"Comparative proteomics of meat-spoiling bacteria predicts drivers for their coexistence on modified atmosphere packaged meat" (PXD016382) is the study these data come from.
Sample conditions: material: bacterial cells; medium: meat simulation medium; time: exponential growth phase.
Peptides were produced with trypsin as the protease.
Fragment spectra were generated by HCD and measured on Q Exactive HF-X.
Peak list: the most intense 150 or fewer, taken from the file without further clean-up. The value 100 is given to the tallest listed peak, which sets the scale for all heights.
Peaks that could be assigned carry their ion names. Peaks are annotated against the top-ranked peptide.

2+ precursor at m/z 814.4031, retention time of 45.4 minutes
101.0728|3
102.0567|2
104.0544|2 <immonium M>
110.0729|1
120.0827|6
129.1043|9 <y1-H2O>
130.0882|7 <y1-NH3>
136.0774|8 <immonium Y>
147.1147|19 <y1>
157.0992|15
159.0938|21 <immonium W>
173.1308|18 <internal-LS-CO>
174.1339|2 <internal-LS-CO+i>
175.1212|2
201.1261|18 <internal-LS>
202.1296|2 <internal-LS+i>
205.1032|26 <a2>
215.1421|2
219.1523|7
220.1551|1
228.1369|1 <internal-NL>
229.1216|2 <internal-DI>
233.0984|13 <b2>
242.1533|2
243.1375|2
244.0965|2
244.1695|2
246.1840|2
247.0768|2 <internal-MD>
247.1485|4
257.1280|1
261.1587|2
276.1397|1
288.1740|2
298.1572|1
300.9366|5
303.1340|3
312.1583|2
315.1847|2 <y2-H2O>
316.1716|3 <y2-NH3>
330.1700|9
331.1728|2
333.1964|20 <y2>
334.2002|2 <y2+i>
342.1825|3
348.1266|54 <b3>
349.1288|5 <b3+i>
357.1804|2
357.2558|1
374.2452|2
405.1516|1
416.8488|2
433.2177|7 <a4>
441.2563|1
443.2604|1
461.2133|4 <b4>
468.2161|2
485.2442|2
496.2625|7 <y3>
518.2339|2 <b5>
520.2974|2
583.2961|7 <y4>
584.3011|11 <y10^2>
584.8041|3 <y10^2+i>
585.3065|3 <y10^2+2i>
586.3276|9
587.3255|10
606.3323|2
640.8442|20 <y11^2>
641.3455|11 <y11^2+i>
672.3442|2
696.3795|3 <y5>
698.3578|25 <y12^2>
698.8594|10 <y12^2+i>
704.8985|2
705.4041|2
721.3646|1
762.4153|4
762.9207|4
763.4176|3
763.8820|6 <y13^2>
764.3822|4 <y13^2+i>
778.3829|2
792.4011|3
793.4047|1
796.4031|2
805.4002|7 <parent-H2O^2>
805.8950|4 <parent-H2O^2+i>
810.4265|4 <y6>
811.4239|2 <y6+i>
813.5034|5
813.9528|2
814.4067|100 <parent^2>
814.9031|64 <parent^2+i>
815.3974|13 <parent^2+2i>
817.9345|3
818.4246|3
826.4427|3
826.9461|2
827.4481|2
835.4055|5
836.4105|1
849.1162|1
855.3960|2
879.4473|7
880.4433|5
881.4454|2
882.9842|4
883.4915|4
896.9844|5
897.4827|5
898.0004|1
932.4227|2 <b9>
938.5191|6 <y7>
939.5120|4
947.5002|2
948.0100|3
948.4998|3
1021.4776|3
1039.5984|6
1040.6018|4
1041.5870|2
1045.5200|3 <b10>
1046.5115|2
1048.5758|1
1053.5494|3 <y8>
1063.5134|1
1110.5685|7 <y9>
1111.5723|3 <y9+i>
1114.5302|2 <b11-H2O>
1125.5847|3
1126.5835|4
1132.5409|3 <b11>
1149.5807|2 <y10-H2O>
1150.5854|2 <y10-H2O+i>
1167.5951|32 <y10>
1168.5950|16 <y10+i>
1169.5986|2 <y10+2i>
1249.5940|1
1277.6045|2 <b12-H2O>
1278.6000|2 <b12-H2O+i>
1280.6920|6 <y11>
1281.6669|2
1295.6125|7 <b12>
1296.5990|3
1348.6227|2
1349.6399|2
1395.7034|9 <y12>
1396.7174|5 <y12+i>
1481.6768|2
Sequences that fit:
1) TMDIGGDKNLSYWK (very strong, 99%)
PTMs: none
Elemental formula: C72H110N18O23S
Calculated mass: 1626.7712 Da
Precursor error: +12.6 ppm
Cleavages seen: 13 of 13
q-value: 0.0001
Observed mass: 1626.792 Da
Residues the ladder does not order: none